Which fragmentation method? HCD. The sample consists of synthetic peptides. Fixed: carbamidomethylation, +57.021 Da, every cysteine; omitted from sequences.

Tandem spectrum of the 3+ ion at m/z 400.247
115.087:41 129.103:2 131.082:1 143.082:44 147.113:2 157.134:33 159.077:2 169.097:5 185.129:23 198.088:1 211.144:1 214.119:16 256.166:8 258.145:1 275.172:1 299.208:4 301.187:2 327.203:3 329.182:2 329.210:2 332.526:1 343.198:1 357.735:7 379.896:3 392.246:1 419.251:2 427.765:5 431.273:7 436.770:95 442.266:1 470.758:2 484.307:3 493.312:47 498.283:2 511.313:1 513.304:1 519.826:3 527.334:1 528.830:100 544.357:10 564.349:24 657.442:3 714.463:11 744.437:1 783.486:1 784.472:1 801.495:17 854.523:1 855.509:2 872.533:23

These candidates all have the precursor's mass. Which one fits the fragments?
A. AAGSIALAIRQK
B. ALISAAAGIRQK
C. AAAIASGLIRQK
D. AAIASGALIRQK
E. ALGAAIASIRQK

Option: C; peptide: AAAIASGLIRQK. Series b and y, matched ions: 7 for A, 7 for B, 16 for C, 12 for D and 6 for E.

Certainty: 0.99
Fragment assignments: y1 (147.113), y2 (275.172), y3 (431.273), y4 (544.357), y5 (657.442), y6 (714.463), y6(2+) (357.735), y7 (801.495), y8 (872.533), y8(2+) (436.770), y9(2+) (493.312), y9(3+) (329.210), y10(2+) (528.830), y11(2+) (564.349), b2 (143.082), b3 (214.119), b4 (327.203), y1-H2O (129.103), y2-NH3 (258.145), y4-NH3 (527.334), y7-H2O (783.486), y7-NH3 (784.472), y7-H2O(2+) (392.246), y8-H2O (854.523), y8-NH3 (855.509), y8-H2O(2+) (427.765), y9-H2O(2+) (484.307), y10-H2O(2+) (519.826), a2 (115.087), a4 (299.208), internal AS-CO (131.082), internal AI-CO (157.134), internal AS (159.077), internal AI (185.129), internal AAI (256.166), internal IASG (329.182), internal AIAS (343.198)